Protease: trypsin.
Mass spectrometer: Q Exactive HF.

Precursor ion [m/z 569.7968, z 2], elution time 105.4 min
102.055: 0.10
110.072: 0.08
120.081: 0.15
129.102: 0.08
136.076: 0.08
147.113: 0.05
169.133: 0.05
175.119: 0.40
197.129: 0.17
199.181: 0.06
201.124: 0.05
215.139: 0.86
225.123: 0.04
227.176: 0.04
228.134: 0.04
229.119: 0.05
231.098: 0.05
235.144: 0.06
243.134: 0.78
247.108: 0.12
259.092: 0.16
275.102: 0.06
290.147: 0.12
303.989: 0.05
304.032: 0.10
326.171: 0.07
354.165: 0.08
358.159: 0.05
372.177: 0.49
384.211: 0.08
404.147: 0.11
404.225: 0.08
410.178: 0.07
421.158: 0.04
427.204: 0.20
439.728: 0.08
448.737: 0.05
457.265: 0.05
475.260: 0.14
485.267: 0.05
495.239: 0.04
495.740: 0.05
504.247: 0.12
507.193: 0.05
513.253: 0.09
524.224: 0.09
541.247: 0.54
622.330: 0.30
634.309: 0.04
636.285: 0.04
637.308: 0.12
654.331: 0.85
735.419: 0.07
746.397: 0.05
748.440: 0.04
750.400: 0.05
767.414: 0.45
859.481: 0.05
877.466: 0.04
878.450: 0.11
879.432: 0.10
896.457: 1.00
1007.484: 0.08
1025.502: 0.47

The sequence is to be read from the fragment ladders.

The 2+ precursor ion, m/z 569.7968, has neutral mass 1137.579 Da.

From the C-terminus, the y series, with water plus one proton (19.018) as its origin:
y1 175.119: +156.101 = R
y2 290.147: +115.028 = D
y3 427.204: +137.057 = H
y4 541.247: +114.043 = N
y5 654.331: +113.084 = L/I
y6 767.414: +113.083 = L/I
y7 896.457: +129.043 = E
y8 1025.502: +129.045 = E
Remainder from the last y ion to MH+: 113.08 = L/I

The b series is read from the N-terminus and starts from a proton (1.007):
b2 243.134: +242.127 = a gap that could be E + L/I, or K + N
b3 372.177: +129.043 = E

Match = IEEILNHDR, mass (calc.) = 1137.578 Da. Caveat: nothing in these steps tells L from I.

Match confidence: almost certain
Identified fragments:
102.055 E immonium
110.072 H immonium
175.119 y_1
199.181 int IL-CO
215.139 a_2
225.123 b_2-H2O
227.176 int IL
228.134 int LN
231.098 int EE-CO
243.134 b_2
259.092 int EE
290.147 y_2
354.165 b_3-H2O
372.177 b_3
384.211 y_6^2
410.178 y_3-NH3
427.204 y_3
439.728 y_7-H2O^2
448.737 y_7^2
504.247 y_8-H2O^2
513.253 y_8^2
524.224 y_4-NH3
541.247 y_4
637.308 y_5-NH3
654.331 y_5
767.414 y_6
878.450 y_7-H2O
879.432 y_7-NH3
896.457 y_7
1007.484 y_8-H2O
1025.502 y_8